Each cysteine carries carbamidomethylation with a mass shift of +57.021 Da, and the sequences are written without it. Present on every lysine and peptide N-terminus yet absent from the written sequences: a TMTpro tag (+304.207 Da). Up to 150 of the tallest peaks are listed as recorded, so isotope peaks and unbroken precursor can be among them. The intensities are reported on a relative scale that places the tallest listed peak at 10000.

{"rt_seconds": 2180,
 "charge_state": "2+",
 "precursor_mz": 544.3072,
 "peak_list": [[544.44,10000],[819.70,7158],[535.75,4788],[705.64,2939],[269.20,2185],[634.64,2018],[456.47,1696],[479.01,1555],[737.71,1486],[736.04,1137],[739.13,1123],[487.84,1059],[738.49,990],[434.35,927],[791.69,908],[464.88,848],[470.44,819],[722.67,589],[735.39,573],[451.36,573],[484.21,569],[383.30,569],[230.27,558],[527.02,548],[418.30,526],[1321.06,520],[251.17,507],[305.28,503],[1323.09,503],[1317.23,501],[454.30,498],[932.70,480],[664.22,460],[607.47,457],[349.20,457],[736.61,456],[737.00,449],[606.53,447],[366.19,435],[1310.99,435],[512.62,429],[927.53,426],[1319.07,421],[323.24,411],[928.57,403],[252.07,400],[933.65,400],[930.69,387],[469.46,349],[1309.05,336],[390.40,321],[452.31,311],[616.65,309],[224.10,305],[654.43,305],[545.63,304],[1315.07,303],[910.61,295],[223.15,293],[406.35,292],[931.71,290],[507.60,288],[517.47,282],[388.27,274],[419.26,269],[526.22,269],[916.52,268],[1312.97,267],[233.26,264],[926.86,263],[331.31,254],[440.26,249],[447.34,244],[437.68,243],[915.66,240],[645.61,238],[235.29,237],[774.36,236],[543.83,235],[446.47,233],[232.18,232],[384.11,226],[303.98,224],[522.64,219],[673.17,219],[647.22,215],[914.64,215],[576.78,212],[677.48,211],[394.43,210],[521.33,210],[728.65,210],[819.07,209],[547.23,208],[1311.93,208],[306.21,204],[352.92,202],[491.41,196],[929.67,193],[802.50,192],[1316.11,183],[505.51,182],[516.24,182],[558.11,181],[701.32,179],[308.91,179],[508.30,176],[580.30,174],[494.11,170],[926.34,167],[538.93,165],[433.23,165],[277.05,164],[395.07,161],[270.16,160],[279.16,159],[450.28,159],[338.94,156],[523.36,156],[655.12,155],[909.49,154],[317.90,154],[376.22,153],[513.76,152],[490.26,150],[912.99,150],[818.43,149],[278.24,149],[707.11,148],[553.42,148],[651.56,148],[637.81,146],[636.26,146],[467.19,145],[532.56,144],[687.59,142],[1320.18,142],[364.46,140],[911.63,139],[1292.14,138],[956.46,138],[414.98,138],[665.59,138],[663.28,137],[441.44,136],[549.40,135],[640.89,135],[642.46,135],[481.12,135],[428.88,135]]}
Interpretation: ETVANHL
Reliability: 99%
Monoisotopic mass: 1086.5994 Da
Error: +0.4 ppm
Matched intensity: 32%
Bond coverage: 6 of 6
Protein: GATA zinc finger domain-containing protein 1 (Gatad1, Q920S3)
Residues: 260-266
Protein's organism: Mus musculus
Observed mass: 1086.600 Da
Fragment assignments: [(269.20, "y2+"), (383.30, "y3+"), (434.35, "b1+"), (479.01, "b6++"), (507.60, "a2+"), (517.47, "b2-H2O+"), (535.75, "precursor-H2O++"), (553.42, "y5+"), (606.53, "a3+"), (616.65, "b3-H2O+"), (634.64, "b3+"), (687.59, "b4-H2O+"), (705.64, "b4+"), (791.69, "a5+"), (819.70, "b5+")]

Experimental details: Species sampled: Mus musculus. Conditions of this sample: material: cerebellum; tmt mix: wild type and Fmr1 knockout. The peptides result from digestion with trypsin. Note that the data were acquired on Orbitrap Eclipse with HCD fragmentation. MS2 resolution: low (0.5 m/z tolerance).